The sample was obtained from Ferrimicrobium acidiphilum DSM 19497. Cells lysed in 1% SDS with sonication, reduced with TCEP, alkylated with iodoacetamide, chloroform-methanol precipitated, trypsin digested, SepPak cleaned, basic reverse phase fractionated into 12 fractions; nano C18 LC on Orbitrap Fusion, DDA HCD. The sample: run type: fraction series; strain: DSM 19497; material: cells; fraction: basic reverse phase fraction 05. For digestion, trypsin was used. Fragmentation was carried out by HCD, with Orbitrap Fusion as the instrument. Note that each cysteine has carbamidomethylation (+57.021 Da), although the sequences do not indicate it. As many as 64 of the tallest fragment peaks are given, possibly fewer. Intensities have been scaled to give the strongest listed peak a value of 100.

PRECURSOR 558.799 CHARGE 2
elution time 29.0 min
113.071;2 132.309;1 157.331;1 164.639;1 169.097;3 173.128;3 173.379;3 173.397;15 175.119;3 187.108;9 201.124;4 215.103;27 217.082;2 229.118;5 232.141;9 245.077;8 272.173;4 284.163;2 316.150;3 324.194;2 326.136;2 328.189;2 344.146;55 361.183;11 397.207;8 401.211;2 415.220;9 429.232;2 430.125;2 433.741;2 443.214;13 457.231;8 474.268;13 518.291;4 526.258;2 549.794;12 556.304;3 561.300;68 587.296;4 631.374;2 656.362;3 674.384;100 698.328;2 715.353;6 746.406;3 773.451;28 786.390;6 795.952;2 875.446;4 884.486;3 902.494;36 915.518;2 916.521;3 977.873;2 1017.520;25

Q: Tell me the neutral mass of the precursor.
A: 1115.583 Da, i.e. (m/z − 1.00728) × 2.

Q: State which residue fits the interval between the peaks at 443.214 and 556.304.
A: The difference is 113.090, which corresponds to leucine or isoleucine (L/I), residue mass 113.084.

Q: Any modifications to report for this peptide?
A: Nope.

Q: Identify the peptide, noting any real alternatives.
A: VDEVLSIEGR (firm)

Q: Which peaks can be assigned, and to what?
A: y1 (175.119), y2 (232.141), y3 (361.183), y4 (474.268), y5 (561.300), y6 (674.384), y7 (773.451), y8 (902.494), y9 (1017.520), b2 (215.103), b3 (344.146), b4 (443.214), b5 (556.304), y8-H2O (884.486), b3-H2O (326.136), a2 (187.108), a3 (316.150), a4 (415.220), precursor-H2O^2 (549.794), int. LS-CO (173.128), int. LS (201.124), int. DE-CO (217.082), int. EV (229.118), int. DE (245.077), int. EVLS (429.232), int. DEVL (457.231)

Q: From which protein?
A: Acyl-coenzyme A thioesterase THEM4 (FEAC_08760, A0A0D8FYJ2), residues 84 to 93.